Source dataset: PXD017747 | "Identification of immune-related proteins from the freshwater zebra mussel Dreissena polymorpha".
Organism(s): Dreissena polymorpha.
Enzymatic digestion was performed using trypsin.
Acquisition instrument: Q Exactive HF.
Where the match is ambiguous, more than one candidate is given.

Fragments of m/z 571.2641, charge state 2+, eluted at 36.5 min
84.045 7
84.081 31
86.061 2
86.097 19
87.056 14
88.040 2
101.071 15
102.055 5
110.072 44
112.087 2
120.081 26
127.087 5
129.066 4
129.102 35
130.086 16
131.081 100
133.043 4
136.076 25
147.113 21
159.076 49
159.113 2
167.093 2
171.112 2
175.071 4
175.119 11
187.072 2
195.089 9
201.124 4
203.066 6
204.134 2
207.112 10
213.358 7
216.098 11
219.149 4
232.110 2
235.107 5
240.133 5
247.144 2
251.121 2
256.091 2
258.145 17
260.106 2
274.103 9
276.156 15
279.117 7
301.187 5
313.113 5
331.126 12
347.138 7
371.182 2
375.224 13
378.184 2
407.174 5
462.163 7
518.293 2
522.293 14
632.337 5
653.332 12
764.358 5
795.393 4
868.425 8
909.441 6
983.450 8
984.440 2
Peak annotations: 84.045 -> immonium E-H2O, 84.081 -> immonium K-NH3, 88.040 -> immonium D, 101.071 -> immonium Q, 102.055 -> immonium E, 120.081 -> immonium F, 129.102 -> y1-H2O, 130.086 -> y1-NH3, 131.081 -> a2, 147.113 -> y1, 159.076 -> b2, 175.071 -> DS-CO internal, 187.072 -> AD internal, 203.066 -> DS internal, 216.098 -> SQ internal, 219.149 -> FV-CO internal, 232.110 -> QM-CO internal, 247.144 -> FV internal, 251.121 -> MF-CO internal, 256.091 -> b3-H2O, 258.145 -> y2-H2O, 260.106 -> QM internal, 274.103 -> b3, 276.156 -> y2, 279.117 -> MF internal, 313.113 -> DSQ-H2O internal, 331.126 -> DSQ internal, 347.138 -> SQM internal, 375.224 -> y3, 378.184 -> MFV internal, 407.174 -> QMF internal, 462.163 -> DSQM internal, 522.293 -> y4, 653.332 -> y5, 764.358 -> y6-NH3, 868.425 -> y7, 983.450 -> y8
First choice: SADSQMFVEK
Reliability: firm, 99%
Calculated monoisotopic mass: 1140.5121 Da
Mass error: +1.3 ppm
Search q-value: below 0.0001
Protein's organism: Dreissena polymorpha
Order not fixed by the main ion series: S1-A2, S4-Q5